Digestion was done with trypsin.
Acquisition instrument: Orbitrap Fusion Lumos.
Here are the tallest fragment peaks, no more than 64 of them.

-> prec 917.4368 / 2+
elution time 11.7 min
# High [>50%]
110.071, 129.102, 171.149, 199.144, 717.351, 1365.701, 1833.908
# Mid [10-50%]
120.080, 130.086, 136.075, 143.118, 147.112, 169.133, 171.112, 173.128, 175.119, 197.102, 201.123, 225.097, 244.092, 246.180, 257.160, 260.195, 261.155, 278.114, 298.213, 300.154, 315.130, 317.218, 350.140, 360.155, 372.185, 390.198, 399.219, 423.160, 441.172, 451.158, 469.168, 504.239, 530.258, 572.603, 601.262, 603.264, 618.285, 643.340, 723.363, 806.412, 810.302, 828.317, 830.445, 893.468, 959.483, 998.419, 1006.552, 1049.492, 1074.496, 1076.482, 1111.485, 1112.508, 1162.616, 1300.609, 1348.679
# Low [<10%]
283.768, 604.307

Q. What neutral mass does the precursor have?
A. In daltons, 1832.859, from (m/z − 1.00728) × 2.

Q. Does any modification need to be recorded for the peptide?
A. The answer is no.

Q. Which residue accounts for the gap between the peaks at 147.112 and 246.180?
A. A residue mass of 99.068, that of valine (V), matches the observed gap of 99.068.

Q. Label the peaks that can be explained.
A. {"imm H": 110.071, "imm F": 120.080, "y_1-H2O": 129.102, "y_1-NH3": 130.086, "imm Y": 136.075, "y_1": 147.112, "y_2": 246.180, "EAV internal": 300.154, "NEA internal": 315.130, "y_3": 317.218, "PFD internal": 360.155, "DLGL internal": 399.219, "a_4": 441.172, "b_4-H2O": 451.158, "b_4": 469.168, "PFDLG internal": 530.258, "PFDLGL internal": 643.340, "y_6": 723.363, "b_7-H2O": 810.302, "b_7": 828.317, "y_8": 893.468, "b_9": 998.419, "y_9": 1006.552, "y_12-NH3": 1348.679, "y_12": 1365.701}

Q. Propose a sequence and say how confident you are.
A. EDSHPFDLGLYNEAVK
ID confidence: almost certain, 99%

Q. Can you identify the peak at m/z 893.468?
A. What appears at m/z 893.468 is y_8, namely the last 8 residues (GLYNEAVK), charge 1+.

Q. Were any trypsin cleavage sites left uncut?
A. The peptide contains none.

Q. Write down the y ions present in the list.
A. y1, y2, y3, y6, y8, y9 and y12.

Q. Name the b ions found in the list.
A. b4, b7 and b9.